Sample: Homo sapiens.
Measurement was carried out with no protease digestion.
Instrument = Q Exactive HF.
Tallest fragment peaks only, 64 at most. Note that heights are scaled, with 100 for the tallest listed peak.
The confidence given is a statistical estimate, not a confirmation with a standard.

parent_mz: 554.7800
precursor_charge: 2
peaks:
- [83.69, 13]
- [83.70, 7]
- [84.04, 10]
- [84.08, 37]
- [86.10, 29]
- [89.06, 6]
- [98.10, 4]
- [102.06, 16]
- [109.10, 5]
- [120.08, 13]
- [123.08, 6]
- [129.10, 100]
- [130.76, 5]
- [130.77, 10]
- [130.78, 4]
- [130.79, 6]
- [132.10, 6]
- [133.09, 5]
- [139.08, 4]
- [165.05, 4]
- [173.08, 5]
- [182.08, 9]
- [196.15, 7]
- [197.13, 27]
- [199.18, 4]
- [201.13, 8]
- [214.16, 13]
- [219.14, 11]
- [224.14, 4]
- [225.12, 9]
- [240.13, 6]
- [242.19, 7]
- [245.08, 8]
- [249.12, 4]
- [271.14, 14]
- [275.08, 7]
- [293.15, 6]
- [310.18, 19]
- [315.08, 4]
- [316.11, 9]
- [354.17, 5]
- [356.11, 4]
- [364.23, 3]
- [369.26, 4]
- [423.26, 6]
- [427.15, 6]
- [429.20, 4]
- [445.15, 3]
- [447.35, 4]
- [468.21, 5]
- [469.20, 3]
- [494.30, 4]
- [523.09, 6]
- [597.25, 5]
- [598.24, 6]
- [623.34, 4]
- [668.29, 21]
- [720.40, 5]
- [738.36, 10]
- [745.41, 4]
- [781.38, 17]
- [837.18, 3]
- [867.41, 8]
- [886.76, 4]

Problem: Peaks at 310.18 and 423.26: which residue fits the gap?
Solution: It works out to 113.08, which fits leucine or isoleucine (L/I) (residue mass 113.08).

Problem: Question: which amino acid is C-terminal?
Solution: It is tyrosine (Y).

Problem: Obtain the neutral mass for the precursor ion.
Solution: Neutral mass: 1107.545 Da; formula: (m/z − 1.00728) × 2.

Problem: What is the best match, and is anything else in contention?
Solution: QLEDEALKY, probability 0.99

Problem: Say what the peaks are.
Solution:
* 182.08 = y1
* 310.18 = y2
* 423.26 = y3
* 494.30 = y4
* 623.34 = y5
* 738.36 = y6
* 867.41 = y7
* 293.15 = y2-NH3
* 224.14 = b2-H2O
* 225.12 = b2-NH3
* 354.17 = b3-NH3
* 468.21 = b4-H2O
* 469.20 = b4-NH3
* 597.25 = b5-H2O
* 598.24 = b5-NH3
* 668.29 = b6-H2O
* 781.38 = b7-H2O
* 214.16 = a2
* 316.11 = int(DEA)
* 429.20 = int(DEAL)
* 445.15 = int(EDEA)
* 84.04 = E-H2O immonium
* 84.08 = K-NH3 immonium
* 86.10 = L/I immonium
* 102.06 = E immonium

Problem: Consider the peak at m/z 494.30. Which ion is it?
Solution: Assignment for m/z 494.30: y4, i.e. the last 4 residues (ALKY), charge 1+.

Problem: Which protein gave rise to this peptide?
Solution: F-box/LRR-repeat protein 20 (FBXL20, Q96IG2), residues 207 to 215.

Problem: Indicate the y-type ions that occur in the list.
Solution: y1, y2, y3, y4, y5, y6 and y7.